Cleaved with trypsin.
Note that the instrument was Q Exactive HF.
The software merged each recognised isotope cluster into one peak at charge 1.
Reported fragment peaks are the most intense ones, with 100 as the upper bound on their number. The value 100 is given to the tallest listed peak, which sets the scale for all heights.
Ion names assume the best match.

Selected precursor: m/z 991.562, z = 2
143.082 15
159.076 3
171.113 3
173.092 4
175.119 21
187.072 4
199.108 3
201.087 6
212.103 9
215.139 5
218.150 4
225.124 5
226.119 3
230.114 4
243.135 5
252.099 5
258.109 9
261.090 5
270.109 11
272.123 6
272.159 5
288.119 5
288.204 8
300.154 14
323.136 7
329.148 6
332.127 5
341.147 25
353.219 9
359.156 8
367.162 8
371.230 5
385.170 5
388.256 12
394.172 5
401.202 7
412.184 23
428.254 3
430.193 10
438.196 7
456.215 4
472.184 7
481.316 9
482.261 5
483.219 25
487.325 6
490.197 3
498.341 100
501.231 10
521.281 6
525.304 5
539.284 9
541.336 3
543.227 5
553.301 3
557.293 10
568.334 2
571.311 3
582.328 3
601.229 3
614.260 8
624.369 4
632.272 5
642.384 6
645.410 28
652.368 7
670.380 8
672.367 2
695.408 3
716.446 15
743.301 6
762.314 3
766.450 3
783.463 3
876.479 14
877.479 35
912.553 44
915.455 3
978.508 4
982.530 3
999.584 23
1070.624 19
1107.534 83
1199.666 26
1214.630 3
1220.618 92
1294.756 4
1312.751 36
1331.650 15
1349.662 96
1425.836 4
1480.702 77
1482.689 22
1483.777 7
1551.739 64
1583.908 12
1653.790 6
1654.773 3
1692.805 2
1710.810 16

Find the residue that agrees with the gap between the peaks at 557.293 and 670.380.
With a residue mass of 113.084, leucine or isoleucine (L/I) matches the gap of 113.087.

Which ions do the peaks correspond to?
* 218.15 = y2 +AK
* 388.26 = y4 +GI
* 487.33 = y5 +V
* 912.55 = y10
* 999.58 = y11 +S
* 1070.62 = y12 +A
* 1199.67 = y13 +E
* 1312.75 = y14 +I
* 1425.84 = y15 +I
* 1583.91 = y17 +TG
* 243.14 = b2 +EL
* 300.15 = b3 +G
* 557.29 = b6 +VTG
* 670.38 = b7 +I
* 783.46 = b8 +I
* 371.23 = y4-NH3
* 225.12 = b2-H2O
* 482.26 = b5-H2O
* 539.28 = b6-H2O
* 652.37 = b7-H2O
* 215.14 = a2
* 272.16 = a3
* 642.38 = a7
* 212.10 = int PGG
* 270.11 = int EAS-H2O
* 288.12 = int EAS
* 385.17 = int EASP
* 401.20 = int IEAS
* 525.30 = int PGGTLV

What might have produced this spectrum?
ELGVTGIIEASPGGTLVGIAK
ID confidence: near certain, 99%

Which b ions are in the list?
b2, b3, b6, b7 and b8.